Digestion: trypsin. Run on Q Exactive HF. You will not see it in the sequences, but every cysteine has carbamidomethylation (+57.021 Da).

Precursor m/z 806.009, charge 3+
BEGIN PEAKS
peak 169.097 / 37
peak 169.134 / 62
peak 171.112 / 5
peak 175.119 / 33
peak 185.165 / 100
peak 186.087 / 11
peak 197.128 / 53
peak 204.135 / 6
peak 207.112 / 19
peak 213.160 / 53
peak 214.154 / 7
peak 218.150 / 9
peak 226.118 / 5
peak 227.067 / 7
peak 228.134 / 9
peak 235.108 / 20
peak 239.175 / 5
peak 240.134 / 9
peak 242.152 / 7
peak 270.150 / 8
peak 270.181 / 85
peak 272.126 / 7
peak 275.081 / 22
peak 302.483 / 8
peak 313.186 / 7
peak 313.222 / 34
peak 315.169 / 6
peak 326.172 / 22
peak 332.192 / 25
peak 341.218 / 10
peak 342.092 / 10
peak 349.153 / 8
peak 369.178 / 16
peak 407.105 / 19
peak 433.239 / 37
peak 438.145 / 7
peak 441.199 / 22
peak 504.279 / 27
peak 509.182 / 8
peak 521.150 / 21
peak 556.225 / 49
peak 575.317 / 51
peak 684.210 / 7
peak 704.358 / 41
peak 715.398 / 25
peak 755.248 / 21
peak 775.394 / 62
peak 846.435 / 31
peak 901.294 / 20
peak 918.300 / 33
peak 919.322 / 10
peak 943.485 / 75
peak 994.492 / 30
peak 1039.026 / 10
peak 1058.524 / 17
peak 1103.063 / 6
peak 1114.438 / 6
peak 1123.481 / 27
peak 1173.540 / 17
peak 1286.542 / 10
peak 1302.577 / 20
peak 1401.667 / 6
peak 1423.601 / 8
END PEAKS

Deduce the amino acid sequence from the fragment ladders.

With a charge of 3+, the precursor at m/z 806.009 amounts to 2415.005 Da as a neutral molecule.

y ions read from the C-terminal end; the starting point is water plus a proton (19.018):
y2 218.150: +199.132 = a gap that fits A + K (order open)
y3 332.192: +114.042 = N
y4 433.239: +101.047 = T
y5 504.279: +71.040 = A
y6 575.317: +71.038 = A
y7 704.358: +129.041 = E
y8 775.394: +71.036 = A
y9 846.435: +71.041 = A
y10 943.485: +97.050 = P
y11 1058.524: +115.039 = D
y12 1173.540: +115.016 = D
y13 1302.577: +129.037 = E
Gap from the last y ion to MH+: 1113.44 = unidentified residues

Beginning at a proton (1.007), read the b ions from the N-terminus:
b2 235.108: +234.101 = a gap that fits A + Y, or F + S, or H + P (order open)
b3 349.153: +114.045 = N
b4 509.182: +160.029 = C(+57.02)
b6 755.248: +246.066 = a gap that fits D + M (order open)
b7 918.300: +163.052 = Y
b9 1114.438: +196.138 = a gap that fits P + V (order open)

Result: [234.101]NC[246.066]Y[196.138]EDDPAAEAATN[199.132], incomplete where a mass is shown.

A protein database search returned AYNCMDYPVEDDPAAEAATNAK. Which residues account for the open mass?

- AY: calculated 234.100, observed 234.101
- MD: calculated 246.067, observed 246.066
- PV: calculated 196.121, observed 196.138
- AK: calculated 199.132, observed 199.132
The peptide's calculated mass is 2414.999 Da.

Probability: 99%
Peak labels:
mz,ion
218.150,y2
332.192,y3
433.239,y4
504.279,y5
575.317,y6
704.358,y7
775.394,y8
846.435,y9
943.485,y10
1058.524,y11
1173.540,y12
1302.577,y13
1401.667,y14
235.108,b2
349.153,b3
509.182,b4
755.248,b6
918.300,b7
1114.438,b9
315.169,y3-17
901.294,b7-17
207.112,a2
240.134,int. PAA
272.126,int. AAE
326.172,int. PVE
369.178,int. PAAE
407.105,int. CMD
438.145,int. YNC
441.199,int. PVED
521.150,int. NCMD
556.225,int. PVEDD